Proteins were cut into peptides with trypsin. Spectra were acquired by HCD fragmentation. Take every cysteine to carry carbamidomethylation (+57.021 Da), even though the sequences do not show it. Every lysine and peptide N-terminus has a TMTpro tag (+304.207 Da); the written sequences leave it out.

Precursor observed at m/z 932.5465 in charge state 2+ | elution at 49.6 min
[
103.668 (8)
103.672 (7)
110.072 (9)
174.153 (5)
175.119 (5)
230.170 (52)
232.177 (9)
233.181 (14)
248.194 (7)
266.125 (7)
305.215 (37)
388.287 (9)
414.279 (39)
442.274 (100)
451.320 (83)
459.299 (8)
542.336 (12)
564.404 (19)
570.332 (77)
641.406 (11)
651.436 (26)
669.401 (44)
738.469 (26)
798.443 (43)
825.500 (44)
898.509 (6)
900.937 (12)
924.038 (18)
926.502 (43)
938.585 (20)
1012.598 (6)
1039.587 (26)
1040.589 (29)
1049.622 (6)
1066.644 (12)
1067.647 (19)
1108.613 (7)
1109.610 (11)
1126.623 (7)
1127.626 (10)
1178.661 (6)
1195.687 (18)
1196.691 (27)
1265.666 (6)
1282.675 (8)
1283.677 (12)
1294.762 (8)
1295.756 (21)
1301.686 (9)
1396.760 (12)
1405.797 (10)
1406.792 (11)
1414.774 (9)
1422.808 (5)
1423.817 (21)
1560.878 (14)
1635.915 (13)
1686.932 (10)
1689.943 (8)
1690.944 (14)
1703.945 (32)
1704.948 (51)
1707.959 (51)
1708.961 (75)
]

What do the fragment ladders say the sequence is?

Precursor m/z 932.5465, charge 2+, neutral mass 1863.078 Da.

y ladder from the C-terminus, baseline water + proton = 19.018:
y1 451.320: +432.302 = K(+304.21)
y2 564.404: +113.084 = L/I
y3 651.436: +87.032 = S
y4 738.469: +87.033 = S
y5 825.500: +87.031 = S
y6 938.585: +113.085 = L/I
y7 1066.644: +128.059 = Q
y8 1195.687: +129.043 = E
y9 1294.762: +99.075 = V
y10 1422.808: +128.046 = Q
From: last y ion; to: whole peptide (MH+); difference: 441.28 = H with the terminal +304.21

Reading from the N-terminal end, the b series starts at a proton (1.007):
b1 442.274: +441.267 = H with the terminal +304.21
b2 570.332: +128.058 = Q
b3 669.401: +99.069 = V
b4 798.443: +129.042 = E
b5 926.502: +128.059 = Q
b6 1039.587: +113.085 = L/I
b7 1126.623: +87.036 = S

The assignment is HQVEQLSSSLK, and calculation gives its mass as 1863.071 Da. The mass differences alone cannot distinguish L from I.

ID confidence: 99%
Assigned peaks:
imm H 110.072
tag ion 305.215
a1 414.279
b1 442.274
y1 451.320
a2 542.336
y2 564.404
b2 570.332
a3 641.406
y3 651.436
b3 669.401
y4 738.469
b4 798.443
y5 825.500
a5 898.509
prec-NH3(2+) 924.038
b5 926.502
y6 938.585
b6 1039.587
b6 isotope 1040.589
y7-NH3 1049.622
y7 1066.644
b7-H2O 1108.613
b7 1126.623
y8-NH3 1178.661
y8 1195.687
b9-H2O 1282.675
b9-H2O isotope 1283.677
y9 1294.762
y10-NH3 1405.797
y10-NH3 isotope 1406.792
y10 1422.808